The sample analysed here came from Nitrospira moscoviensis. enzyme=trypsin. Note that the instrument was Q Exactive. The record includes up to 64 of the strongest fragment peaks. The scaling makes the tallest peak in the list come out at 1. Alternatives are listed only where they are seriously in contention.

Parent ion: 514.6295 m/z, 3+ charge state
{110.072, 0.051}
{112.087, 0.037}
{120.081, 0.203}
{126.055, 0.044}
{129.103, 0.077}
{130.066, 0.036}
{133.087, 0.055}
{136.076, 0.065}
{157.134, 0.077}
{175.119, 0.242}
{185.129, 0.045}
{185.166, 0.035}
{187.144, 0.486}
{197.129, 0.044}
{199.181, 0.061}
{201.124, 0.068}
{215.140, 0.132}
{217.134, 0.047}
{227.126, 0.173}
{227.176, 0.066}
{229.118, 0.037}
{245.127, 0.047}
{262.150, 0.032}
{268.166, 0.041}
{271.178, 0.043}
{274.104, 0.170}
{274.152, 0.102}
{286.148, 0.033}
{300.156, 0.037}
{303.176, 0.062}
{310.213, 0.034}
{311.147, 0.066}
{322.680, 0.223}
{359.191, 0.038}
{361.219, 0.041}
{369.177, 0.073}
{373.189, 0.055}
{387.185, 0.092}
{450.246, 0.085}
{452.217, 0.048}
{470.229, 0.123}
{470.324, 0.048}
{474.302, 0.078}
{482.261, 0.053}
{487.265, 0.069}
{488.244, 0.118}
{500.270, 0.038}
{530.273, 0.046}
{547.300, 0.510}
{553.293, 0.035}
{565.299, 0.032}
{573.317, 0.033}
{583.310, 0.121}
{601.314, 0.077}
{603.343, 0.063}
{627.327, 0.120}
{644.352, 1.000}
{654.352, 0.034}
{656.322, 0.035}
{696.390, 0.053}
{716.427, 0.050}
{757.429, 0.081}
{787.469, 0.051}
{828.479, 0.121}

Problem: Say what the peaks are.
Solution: {"y1 +R": 175.12, "y2 +Q": 303.18, "y3 +F": 450.25, "y4 +P": 547.30, "y4^2": 274.15, "y5 +P": 644.35, "y5^2": 322.68, "y6 +L": 757.43, "y7 +A": 828.48, "b2 +TL": 215.14, "b5 +SAD": 488.24, "b6 +L": 601.31, "y2-NH3": 286.15, "y4-NH3": 530.27, "y5-NH3": 627.33, "b2-H2O": 197.13, "b5-H2O": 470.23, "b6-H2O": 583.31, "b7-H2O": 696.39, "a2": 187.14, "int. LA-CO": 157.13, "int. LA": 185.13, "int. LL-CO": 199.18, "int. LS": 201.12, "int. PF-CO": 217.13, "int. LL": 227.18, "int. DL": 229.12, "int. PF": 245.13, "int. SAD": 274.10, "int. ADL": 300.16, "int. PFQ": 373.19, "int. LSAD": 387.19, "imm R-NH3": 112.09, "imm F": 120.08}

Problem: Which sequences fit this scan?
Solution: TLSADLLALPPFQR (0.99)
Further peaks fit a co-eluting peptide: VGDAAELVAIELVSR, charge 3, m/z 514.63; its peaks: y2 262.15, y3 361.22, y4 474.30, y5 603.34, b7 656.32, y6 716.43, y7 787.47